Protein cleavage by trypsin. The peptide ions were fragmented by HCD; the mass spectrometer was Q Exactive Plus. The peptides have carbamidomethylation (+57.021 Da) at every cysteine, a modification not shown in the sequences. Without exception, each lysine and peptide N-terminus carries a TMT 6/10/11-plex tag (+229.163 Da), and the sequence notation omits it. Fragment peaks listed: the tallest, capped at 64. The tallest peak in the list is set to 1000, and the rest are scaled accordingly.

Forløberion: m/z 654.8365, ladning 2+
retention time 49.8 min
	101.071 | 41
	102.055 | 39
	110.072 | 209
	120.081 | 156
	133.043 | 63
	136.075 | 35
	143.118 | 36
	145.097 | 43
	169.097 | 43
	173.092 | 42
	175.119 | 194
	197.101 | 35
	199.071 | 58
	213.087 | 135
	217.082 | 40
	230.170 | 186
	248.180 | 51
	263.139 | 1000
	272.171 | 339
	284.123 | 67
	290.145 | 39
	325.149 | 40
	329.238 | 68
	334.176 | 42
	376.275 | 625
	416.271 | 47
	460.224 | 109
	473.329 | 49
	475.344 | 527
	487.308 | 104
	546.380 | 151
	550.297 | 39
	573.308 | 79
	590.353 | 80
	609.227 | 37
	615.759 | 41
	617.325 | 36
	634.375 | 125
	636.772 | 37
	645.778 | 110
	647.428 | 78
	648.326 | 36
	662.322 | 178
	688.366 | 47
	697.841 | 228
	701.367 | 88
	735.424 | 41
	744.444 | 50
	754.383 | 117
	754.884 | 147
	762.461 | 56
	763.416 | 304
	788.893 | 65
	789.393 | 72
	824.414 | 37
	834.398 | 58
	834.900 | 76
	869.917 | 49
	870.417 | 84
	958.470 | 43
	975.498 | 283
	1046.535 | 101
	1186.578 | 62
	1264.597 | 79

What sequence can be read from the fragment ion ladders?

A precursor at m/z 654.8365 with charge 2+ means a neutral mass of 1307.658 Da.

b ions, from the N-terminus, starting at a proton (1.007):
b1 329.238: +328.231 = V with the terminal +229.16
b2 416.271: +87.033 = S
b3 487.308: +71.037 = A
b4 634.375: +147.067 = F
b5 763.416: +129.041 = E
b7 975.498: +212.082 = a gap, perhaps D + P
b8 1046.535: +71.037 = A
Last b ion to whole peptide (MH+, less water): 244.12 = a gap, perhaps F + P, or L/I + M

Sequence with mass gaps: VSAFE[gap 212.082]A[gap 244.12].

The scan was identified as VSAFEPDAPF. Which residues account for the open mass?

212.082 = PD (calculated 212.080)
244.12 = PF (calculated 244.121)
Calculated mass 1307.660 Da; observed 1307.658 Da.

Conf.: 99%
Marked peaks:
immonium E	102.055
immonium F	120.081
intact tag	230.170
y(2)	263.139
int PDA	284.123
b(1)	329.238
y(3)	334.176
b(2)	416.271
b(3)	487.308
b(4)	634.375
a(5)	735.424
b(5)	763.416
b(7)	975.498
b(8)	1046.535